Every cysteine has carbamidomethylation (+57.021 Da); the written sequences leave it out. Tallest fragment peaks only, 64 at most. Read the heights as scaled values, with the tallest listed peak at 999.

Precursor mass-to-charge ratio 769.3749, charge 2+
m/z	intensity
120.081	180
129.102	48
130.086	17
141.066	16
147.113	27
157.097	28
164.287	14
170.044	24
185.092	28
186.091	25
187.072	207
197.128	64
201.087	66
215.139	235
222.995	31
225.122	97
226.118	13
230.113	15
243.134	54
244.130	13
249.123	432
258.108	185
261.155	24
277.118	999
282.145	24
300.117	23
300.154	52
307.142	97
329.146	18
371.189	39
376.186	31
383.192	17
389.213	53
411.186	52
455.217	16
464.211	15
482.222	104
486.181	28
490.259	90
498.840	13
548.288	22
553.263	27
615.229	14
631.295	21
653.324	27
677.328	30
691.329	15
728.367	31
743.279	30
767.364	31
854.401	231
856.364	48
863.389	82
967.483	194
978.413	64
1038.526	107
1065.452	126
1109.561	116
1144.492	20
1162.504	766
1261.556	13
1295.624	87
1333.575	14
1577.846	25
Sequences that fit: {"ELGEAALSNYTQNK": "99%"}
Modified residues: none
Molecular formula: C65H104N18O25
Precursor error: -4.4 ppm
Matched intensity: 35%
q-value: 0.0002
Source protein: Aldehyde dehydrogenase (BJF96_g7982, A0A2J8BVM0)
Residues: 472-485
Order not shown by the fragments: E1-L2
Interpreted peaks:
120.081	180	none
129.102	48	y1-H2O
130.086	17	y1-NH3
141.066	16	none
147.113	27	y1
157.097	28	none
164.287	14	none
170.044	24	none
185.092	28	none
186.091	25	none
187.072	207	none
197.128	64	none
201.087	66	none
215.139	235	a2
222.995	31	none
225.122	97	b2-H2O
226.118	13	none
230.113	15	none
243.134	54	b2
244.130	13	y2-NH3
249.123	432	none
258.108	185	int. GEA
261.155	24	y2
277.118	999	none
282.145	24	b3-H2O
300.117	23	none
300.154	52	b3
307.142	97	none
329.146	18	int. GEAA
371.189	39	int. LGEA
376.186	31	none
383.192	17	none
389.213	53	y3
411.186	52	b4-H2O
455.217	16	none
464.211	15	none
482.222	104	b5-H2O
486.181	28	none
490.259	90	y4
498.840	13	none
548.288	22	none
553.263	27	b6-H2O
615.229	14	none
631.295	21	none
653.324	27	y5
677.328	30	none
691.329	15	none
728.367	31	none
743.279	30	none
767.364	31	y6
854.401	231	y7
856.364	48	none
863.389	82	none
967.483	194	y8
978.413	64	none
1038.526	107	y9
1065.452	126	none
1109.561	116	y10
1144.492	20	none
1162.504	766	none
1261.556	13	none
1295.624	87	y12
1333.575	14	none
1577.846	25	none

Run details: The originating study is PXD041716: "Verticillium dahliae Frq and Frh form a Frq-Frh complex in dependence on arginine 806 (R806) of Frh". The sample was obtained from Verticillium dahliae JR2. Experimental condition: strain: JR2; material: mycelium; medium: simulated xylem medium; time: 2 days; extract: GFP pull-down eluate. The digestion used trypsin. Run on Q Exactive HF. Processing: isotope clusters collapsed and converted to charge 1; other peaks left as measured.